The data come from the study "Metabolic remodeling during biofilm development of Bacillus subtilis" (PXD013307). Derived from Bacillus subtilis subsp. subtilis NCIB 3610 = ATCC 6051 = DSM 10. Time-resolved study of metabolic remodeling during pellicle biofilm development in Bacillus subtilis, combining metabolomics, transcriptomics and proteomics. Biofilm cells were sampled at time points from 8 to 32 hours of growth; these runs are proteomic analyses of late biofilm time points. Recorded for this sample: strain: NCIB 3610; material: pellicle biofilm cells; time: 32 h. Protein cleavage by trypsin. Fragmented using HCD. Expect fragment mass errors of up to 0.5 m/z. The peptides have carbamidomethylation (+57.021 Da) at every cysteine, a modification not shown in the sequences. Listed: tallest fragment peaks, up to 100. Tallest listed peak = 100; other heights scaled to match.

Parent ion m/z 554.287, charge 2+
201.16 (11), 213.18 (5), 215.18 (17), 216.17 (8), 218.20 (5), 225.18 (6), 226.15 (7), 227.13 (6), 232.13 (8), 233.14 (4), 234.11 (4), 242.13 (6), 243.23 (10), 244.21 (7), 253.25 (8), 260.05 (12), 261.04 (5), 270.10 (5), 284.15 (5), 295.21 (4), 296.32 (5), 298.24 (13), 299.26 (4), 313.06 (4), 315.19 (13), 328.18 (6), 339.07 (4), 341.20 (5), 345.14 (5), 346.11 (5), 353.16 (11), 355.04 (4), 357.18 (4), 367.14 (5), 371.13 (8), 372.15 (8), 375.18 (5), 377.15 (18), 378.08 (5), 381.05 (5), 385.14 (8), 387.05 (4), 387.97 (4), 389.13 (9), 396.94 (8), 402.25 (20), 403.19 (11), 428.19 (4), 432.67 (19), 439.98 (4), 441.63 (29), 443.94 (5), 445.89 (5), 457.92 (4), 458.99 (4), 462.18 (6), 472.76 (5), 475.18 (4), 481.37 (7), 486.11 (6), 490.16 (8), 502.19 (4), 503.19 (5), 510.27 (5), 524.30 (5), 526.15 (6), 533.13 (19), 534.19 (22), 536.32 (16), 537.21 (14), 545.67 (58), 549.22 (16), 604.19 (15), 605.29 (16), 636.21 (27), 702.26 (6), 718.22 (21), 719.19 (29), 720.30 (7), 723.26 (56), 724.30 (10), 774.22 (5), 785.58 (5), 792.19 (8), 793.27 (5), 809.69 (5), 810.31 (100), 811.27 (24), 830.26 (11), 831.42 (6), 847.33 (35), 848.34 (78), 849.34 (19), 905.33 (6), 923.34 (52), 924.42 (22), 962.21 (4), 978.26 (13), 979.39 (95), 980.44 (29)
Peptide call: ALLSSSGDTTR
Confidence: firm
PTMs: none
Intensity explained: 28%
Protein: Uncharacterized protein YbfG (ybfG, O31447)
Residues: 275-285
Species: Bacillus subtilis
Annotated peaks:
- a3, 270.10
- b3, 298.24
- a4, 357.18
- b4-H2O, 367.14
- y3, 377.15
- y3 13C, 378.08
- b4, 385.14
- y4-NH3, 475.18
- y5, 549.22
- y6, 636.21
- y7, 723.26
- y7 13C, 724.30
- y8, 810.31
- y8 13C, 811.27
- y9, 923.34
- y9 13C, 924.42